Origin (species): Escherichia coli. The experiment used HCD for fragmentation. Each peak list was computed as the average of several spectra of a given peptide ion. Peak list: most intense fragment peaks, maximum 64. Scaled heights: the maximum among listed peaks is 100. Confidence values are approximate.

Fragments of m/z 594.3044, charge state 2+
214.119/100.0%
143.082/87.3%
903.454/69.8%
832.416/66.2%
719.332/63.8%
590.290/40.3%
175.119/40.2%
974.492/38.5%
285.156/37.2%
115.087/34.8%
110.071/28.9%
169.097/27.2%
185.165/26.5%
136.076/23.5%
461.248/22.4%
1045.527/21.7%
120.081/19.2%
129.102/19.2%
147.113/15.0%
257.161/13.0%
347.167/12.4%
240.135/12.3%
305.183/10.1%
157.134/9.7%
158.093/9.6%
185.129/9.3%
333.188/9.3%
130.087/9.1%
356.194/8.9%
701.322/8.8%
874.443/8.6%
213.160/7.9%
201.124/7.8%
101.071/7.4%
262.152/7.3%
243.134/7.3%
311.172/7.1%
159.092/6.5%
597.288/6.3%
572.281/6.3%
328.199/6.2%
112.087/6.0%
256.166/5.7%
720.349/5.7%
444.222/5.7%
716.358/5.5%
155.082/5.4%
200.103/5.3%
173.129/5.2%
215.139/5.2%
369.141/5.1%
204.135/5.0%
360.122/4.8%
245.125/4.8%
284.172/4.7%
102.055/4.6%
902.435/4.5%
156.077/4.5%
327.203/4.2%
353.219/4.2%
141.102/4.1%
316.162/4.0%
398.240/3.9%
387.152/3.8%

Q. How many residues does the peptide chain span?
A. 12 residues.

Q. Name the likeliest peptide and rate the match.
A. AAAAALEEQASR
Est. probability: 99%

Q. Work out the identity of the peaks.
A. 101.07: imm(Q), 102.06: imm(E), 112.09: imm(R-NH3), 115.09: a(2), 143.08: b(2), 157.13: AL-CO internal, 158.09: y(1)-NH3, 175.12: y(1), 185.13: AL internal, 200.10: QA internal, 214.12: b(3), 215.14: LE-CO internal, 243.13: LE internal, 245.13: y(2)-NH3, 256.17: AAL internal, 257.16: a(4), 262.15: y(2), 285.16: b(4), 316.16: y(3)-NH3, 327.20: AAAL internal, 328.20: a(5), 333.19: y(3), 356.19: b(5), 369.14: EEQ-H2O internal, 387.15: EEQ internal, 444.22: y(4)-NH3, 461.25: y(4), 572.28: y(5)-H2O, 590.29: y(5), 701.32: y(6)-H2O, 719.33: y(6), 832.42: y(7), 903.45: y(8), 974.49: y(9), 1045.53: y(10)

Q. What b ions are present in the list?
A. b2, b3, b4 and b5.

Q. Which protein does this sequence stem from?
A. Methyl-accepting chemotaxis protein I (tsr, P02942), residues 496 to 507 (not unique: other genes encoding it, 1).

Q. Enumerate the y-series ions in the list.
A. y1, y2, y3, y4, y5, y6, y7, y8, y9 and y10.